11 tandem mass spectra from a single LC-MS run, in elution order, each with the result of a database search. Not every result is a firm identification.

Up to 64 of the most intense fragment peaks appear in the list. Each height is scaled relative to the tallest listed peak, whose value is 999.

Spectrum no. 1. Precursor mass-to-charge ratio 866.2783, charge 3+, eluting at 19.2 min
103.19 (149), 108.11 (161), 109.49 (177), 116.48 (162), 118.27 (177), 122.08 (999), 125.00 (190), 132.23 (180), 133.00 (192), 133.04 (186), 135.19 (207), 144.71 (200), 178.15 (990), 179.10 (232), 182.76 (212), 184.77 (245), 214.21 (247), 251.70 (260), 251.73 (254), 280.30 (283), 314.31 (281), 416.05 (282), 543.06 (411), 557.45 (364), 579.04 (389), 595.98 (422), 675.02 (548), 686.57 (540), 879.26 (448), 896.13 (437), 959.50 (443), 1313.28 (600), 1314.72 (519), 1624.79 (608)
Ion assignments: no ion series assigned
Proposed peptide: no confident match

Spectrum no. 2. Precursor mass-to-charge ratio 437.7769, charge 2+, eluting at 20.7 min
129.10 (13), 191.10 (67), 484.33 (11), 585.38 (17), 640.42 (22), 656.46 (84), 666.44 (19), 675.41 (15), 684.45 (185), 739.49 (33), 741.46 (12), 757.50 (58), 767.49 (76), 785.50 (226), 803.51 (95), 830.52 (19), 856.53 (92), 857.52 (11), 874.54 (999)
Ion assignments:
y2 191.10
y6 675.41
y7 803.51
b4 484.33
b5 585.38
b6 684.45
b7 785.50
b6-H2O 666.44
b7-H2O 767.49
a6 656.46
a7 757.50
parent 874.54
Proposed peptide: AKRKTVTA [secure]
Precursor mass error: -0.4 ppm

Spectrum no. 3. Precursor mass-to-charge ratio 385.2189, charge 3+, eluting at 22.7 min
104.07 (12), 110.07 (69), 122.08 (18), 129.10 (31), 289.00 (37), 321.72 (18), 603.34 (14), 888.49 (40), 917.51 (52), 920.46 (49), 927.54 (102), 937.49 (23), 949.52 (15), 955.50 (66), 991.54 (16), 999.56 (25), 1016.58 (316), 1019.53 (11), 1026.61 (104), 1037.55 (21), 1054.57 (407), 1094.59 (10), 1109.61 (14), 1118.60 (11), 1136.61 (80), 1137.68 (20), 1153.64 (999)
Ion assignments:
y5 603.34
y7 888.49
y8 1016.58
b7 937.49
y8-NH3 999.56
b7-NH3 920.46
b8-NH3 1019.53
parent 1153.64
H immonium 110.07
Proposed peptide: HKRETERVV [probable]
Precursor mass error: -1.3 ppm

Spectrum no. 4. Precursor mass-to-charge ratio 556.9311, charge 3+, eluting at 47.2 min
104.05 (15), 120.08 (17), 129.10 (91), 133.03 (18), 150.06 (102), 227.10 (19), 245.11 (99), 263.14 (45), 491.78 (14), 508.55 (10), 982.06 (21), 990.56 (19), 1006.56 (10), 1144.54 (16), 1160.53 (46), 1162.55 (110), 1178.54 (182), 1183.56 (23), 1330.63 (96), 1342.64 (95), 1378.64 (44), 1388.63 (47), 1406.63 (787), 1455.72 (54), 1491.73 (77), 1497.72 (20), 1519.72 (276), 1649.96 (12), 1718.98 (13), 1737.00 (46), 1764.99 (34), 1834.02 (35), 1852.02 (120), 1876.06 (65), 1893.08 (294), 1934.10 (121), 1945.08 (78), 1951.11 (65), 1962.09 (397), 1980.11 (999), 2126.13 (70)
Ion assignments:
y1 150.06
y2 263.14
b10 1178.54
b12 1406.63
b13 1519.72
b10-H2O 1160.53
b12-CH4SO 1342.64
b12-H2O 1388.63
b13-CH4SO 1455.72
a12 1378.64
a13 1491.73
M immonium 104.05
Proposed peptide: KPM(ox)SQMRMATPMLM [outside chance]; KPMSQMRM(ox)ATPMLM [outside chance]; KPMSQM(ox)RMATPMLM [outside chance]

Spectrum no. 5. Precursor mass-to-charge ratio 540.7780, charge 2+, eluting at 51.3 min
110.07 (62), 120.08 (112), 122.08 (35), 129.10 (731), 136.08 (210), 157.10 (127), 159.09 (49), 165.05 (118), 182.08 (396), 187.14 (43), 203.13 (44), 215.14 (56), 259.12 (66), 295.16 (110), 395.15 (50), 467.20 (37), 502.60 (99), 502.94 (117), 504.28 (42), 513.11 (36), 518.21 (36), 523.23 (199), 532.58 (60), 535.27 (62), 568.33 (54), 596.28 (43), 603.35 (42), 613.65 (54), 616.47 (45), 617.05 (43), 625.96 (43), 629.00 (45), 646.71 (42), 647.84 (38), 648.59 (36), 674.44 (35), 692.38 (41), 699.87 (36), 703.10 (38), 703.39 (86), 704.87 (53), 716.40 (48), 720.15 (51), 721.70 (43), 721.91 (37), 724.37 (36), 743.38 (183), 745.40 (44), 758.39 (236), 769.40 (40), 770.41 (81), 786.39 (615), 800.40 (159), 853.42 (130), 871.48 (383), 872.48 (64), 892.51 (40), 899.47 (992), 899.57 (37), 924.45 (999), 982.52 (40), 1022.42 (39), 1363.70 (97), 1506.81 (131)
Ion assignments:
y1 182.08
y2 295.16
y5 724.37
y6 853.42
y7 924.45
b2 157.10
b7 786.39
b8 899.47
a2 129.10
a7 758.39
Y immonium 136.08
W immonium 159.09
Proposed peptide: GVAERSWLY [probable]
Precursor mass error: +1.3 ppm

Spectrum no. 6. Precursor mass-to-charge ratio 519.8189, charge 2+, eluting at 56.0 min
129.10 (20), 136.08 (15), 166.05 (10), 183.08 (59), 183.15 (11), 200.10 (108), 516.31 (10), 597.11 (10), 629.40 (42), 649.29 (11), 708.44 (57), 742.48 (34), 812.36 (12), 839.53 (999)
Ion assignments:
y4 516.31
y5 629.40
y6 742.48
y7 839.53
b2 200.10
b2-NH3 183.08
int(PLLREV) 708.44
Proposed peptide: AQPLLREVL [probable]
Precursor mass error: -0.1 ppm

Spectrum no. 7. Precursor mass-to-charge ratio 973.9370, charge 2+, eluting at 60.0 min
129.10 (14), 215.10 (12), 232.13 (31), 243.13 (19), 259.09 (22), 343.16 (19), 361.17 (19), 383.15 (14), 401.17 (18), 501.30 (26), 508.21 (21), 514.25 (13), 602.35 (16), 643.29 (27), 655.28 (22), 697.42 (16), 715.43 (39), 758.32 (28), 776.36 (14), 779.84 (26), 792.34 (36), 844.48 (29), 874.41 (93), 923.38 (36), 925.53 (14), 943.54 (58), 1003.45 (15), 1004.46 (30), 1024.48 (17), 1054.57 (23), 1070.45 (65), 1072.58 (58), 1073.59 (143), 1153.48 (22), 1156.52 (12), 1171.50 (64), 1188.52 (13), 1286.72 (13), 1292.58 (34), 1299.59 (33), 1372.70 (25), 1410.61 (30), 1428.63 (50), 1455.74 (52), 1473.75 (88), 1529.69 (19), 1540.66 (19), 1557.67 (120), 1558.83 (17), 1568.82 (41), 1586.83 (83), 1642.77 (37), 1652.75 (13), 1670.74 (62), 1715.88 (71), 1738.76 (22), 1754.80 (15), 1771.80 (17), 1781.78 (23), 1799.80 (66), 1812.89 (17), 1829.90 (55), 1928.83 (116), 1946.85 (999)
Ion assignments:
y6 776.36
y8 1024.48
y10 1292.58
y14 1738.76
b5 508.21
b6 655.28
b7 792.34
b8 923.38
b9 1070.45
b10 1171.50
b11 1299.59
b12 1428.63
b13 1557.67
b14 1670.74
b15 1799.80
y2-H2O 259.09
b10-H2O 1153.48
b12-H2O 1410.61
b14-H2O 1652.75
b15-H2O 1781.78
a13 1529.69
a14 1642.77
a15 1771.80
parent 1946.85
Proposed peptide: (pyro)-QPGQNFHMFTKEELEE [secure]
Precursor mass error: +4.0 ppm
Further peaks fit a co-eluting peptide: TGKTITLEVEPSDTIENV/2 at m/z 973.50, with y2 232.13, y3 361.17, b5 501.30, b6 602.35, b7 715.43, b8 844.48, y8 874.41, b9 943.54, y9 1003.45, b10 1072.58

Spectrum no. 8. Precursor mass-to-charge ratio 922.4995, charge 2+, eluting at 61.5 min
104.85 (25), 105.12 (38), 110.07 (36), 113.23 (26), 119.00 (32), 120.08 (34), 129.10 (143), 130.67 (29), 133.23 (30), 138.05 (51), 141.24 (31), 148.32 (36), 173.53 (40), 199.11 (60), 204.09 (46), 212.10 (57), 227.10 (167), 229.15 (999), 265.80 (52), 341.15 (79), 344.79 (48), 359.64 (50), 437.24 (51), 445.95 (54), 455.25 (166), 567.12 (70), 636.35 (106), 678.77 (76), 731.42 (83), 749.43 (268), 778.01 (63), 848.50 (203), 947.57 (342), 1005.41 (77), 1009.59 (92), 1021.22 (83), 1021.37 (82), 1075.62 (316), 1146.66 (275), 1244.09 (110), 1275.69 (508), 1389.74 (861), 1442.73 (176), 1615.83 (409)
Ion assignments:
y2 229.15
y4 455.25
b6 636.35
b7 749.43
b8 848.50
b9 947.57
b10 1075.62
b11 1146.66
b12 1275.69
b13 1389.74
b15 1615.83
y4-H2O 437.24
y13-NH3 1442.73
b7-H2O 731.42
int(PE-CO) 199.11
int(NP) 212.10
int(PE) 227.10
int(ENP) 341.15
H immonium 110.07
Proposed peptide: TVAIHNIVVQAENPEPL [secure]
Precursor mass error: +0.3 ppm

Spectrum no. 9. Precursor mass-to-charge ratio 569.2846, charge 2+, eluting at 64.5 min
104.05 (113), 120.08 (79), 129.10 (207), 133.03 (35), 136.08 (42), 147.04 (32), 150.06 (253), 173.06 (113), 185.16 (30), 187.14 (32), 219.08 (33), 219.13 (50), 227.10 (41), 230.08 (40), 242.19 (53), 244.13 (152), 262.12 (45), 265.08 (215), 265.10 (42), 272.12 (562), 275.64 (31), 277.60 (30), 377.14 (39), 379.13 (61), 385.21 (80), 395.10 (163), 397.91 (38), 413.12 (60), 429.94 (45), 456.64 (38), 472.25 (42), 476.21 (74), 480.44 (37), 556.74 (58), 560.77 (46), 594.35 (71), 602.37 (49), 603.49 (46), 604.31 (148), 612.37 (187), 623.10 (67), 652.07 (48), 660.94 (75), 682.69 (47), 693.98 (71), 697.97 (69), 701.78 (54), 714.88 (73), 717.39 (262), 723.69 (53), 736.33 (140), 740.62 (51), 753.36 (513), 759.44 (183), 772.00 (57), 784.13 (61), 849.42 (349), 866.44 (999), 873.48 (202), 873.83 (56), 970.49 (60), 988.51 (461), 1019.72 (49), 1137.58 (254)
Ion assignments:
y1 150.06
y2 265.08
y3 379.13
y6 753.36
y7 866.44
b2 173.06
b3 272.12
b4 385.21
b6 612.37
b7 759.44
b8 873.48
b9 988.51
y6-NH3 736.33
y7-NH3 849.42
a3 244.13
parent-NH3(2+) 560.77
int(ND) 230.08
int(IK) 242.19
int(FN) 262.12
int(FND) 377.14
int(VFND) 476.21
M immonium 104.05
F immonium 120.08
Proposed peptide: DGVIKVFNDM [probable]
Precursor mass error: +0.9 ppm

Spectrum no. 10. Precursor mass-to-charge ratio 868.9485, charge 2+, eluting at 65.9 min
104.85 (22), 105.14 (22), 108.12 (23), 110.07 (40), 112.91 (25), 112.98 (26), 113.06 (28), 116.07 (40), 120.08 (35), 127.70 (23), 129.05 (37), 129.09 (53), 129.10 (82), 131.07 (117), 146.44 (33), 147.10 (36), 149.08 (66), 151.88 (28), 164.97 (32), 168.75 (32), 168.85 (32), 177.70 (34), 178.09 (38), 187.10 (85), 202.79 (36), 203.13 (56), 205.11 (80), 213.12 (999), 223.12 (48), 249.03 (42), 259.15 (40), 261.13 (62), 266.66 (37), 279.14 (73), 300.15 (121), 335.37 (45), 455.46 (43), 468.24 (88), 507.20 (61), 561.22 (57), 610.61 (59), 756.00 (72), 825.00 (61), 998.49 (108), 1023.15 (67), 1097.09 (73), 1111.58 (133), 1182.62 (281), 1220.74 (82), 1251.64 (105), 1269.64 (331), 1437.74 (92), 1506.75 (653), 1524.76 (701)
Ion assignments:
y1 116.07
y2 213.12
y3 300.15
y5 468.24
b8 998.49
b9 1111.58
b10 1182.62
b11 1269.64
b13 1437.74
b14 1524.76
b11-H2O 1251.64
b14-H2O 1506.75
H immonium 110.07
Proposed peptide: IEVDQIYHLASPASPP [probable]
Precursor mass error: +2.5 ppm

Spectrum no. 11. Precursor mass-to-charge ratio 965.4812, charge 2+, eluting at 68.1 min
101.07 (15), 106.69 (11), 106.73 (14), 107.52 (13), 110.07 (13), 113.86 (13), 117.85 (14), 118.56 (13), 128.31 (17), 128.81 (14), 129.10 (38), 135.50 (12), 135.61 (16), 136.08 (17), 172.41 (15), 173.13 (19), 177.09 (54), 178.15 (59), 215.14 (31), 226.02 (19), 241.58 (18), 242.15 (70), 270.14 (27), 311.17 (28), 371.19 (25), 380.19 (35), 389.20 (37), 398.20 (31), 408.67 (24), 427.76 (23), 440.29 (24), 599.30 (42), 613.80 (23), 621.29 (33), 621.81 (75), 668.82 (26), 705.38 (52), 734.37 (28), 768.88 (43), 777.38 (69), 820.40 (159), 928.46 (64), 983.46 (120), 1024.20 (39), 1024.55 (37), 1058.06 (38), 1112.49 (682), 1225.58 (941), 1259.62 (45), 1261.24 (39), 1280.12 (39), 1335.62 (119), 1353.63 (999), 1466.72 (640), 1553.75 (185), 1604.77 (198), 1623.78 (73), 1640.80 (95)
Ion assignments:
y2 177.09
y7 705.38
b7 820.40
b8 983.46
b9 1112.49
b10 1225.58
b11 1353.63
b12 1466.72
b13 1553.75
b13(2+) 777.38
b14 1640.80
b11-H2O 1335.62
b11-NH3(2+) 668.82
b13-NH3(2+) 768.88
b14-NH3 1623.78
int(IT) 215.14
int(IQ) 242.15
int(EIQ) 371.19
int(SSIT) 389.20
Q immonium 101.07
Y immonium 136.08
Proposed peptide: TNGDRYIYEIQLSSITG [secure]
Precursor mass error: -0.1 ppm

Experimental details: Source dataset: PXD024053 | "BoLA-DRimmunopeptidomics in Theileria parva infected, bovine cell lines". The sample material stems from Bos taurus. Measurement was carried out with no protease digestion.